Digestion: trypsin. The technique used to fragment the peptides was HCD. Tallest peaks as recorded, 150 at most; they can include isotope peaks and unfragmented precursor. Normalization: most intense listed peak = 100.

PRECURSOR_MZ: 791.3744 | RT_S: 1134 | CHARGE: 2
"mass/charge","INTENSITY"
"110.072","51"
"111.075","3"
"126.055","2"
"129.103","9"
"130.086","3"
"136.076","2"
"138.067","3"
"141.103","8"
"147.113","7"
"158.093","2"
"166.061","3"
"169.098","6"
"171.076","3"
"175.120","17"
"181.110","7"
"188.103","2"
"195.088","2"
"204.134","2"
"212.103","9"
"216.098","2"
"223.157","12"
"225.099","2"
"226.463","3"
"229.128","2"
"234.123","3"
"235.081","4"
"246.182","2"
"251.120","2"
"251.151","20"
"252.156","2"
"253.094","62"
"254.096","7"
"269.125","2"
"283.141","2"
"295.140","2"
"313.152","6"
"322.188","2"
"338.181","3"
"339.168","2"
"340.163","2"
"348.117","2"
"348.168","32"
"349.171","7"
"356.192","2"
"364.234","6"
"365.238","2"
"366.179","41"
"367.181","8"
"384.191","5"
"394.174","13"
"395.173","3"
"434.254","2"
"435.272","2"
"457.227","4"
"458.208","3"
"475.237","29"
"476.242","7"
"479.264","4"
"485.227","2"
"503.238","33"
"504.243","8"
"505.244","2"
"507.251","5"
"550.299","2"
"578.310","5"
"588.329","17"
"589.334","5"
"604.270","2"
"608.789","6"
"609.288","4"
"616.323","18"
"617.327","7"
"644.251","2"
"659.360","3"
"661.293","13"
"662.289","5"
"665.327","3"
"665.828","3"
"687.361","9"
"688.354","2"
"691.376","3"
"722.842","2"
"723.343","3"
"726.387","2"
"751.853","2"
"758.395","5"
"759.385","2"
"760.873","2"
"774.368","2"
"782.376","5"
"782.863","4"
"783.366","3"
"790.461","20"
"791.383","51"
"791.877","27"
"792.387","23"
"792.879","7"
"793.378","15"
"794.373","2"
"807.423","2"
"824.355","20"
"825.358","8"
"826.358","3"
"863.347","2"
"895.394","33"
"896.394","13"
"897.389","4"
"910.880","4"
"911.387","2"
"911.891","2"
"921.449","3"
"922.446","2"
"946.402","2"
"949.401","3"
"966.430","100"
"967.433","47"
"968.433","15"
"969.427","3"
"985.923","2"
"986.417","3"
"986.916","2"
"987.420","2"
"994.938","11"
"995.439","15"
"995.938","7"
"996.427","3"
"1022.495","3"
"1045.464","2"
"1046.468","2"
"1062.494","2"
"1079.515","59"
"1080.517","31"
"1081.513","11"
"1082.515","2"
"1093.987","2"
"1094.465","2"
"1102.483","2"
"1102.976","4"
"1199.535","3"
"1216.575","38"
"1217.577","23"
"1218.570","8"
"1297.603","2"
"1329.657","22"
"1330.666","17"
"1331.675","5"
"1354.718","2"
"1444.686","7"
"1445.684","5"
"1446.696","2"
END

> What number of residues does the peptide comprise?
It has 14 residues.

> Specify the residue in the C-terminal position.
Arginine [R].

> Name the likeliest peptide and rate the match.
HDLHIAAYGEGNER (0.99)

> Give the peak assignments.
- immonium H, 110.07
- immonium H iso1, 111.08
- immonium Y, 136.08
- y1-NH3, 158.09
- y1, 175.12
- int(LH-CO), 223.16
- a2, 225.10
- b2-H2O, 235.08
- int(LH), 251.15
- int(LH) iso1, 252.16
- b2, 253.09
- b2 iso1, 254.10
- int(HIA), 322.19
- a3, 338.18
- b3-H2O, 348.17
- b3-H2O iso1, 349.17
- int(LHI), 364.23
- int(LHI) iso1, 365.24
- b3, 366.18
- b3 iso1, 367.18
- int(LHIA), 435.27
- int(DLHI), 479.26
- b4-H2O, 485.23
- b4, 503.24
- b4 iso1, 504.24
- b4 iso2, 505.24
- a5, 588.33
- a5 iso1, 589.33
- y5, 604.27
- y11^2+, 608.79
- y11^2+ iso1, 609.29
- b5, 616.32
- b5 iso1, 617.33
- a6, 659.36
- y6, 661.29
- y12^2+, 665.33
- y12^2+ iso1, 665.83
- b6, 687.36
- y13^2+, 722.84
- y13^2+ iso1, 723.34
- b7, 758.40
- precursor-H2O^2+, 782.38
- precursor-NH3^2+, 782.86
- precursor-NH3^2+ iso1, 783.37
- y7, 824.36
- y7 iso1, 825.36
- y7 iso2, 826.36
- y8, 895.39
- y8 iso1, 896.39
- y9-NH3, 949.40
- y9, 966.43
- y9 iso1, 967.43
- y9 iso2, 968.43
- y9 iso3, 969.43
- y10-NH3, 1062.49
- y10, 1079.52
- y10 iso1, 1080.52
- y10 iso2, 1081.51
- y10 iso3, 1082.52
- y11, 1216.58
- y11 iso1, 1217.58
- y11 iso2, 1218.57
- y12, 1329.66
- y12 iso1, 1330.67
- y12 iso2, 1331.68
- y13, 1444.69
- y13 iso1, 1445.68
- y13 iso2, 1446.70

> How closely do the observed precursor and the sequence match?
That is an error of +0.7 ppm, since the calculated m/z is 791.3739.

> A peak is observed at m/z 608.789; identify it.
The ion at m/z 608.789 is y11^2+, corresponding to the last 11 residues (HIAAYGEGNER), charge 2+.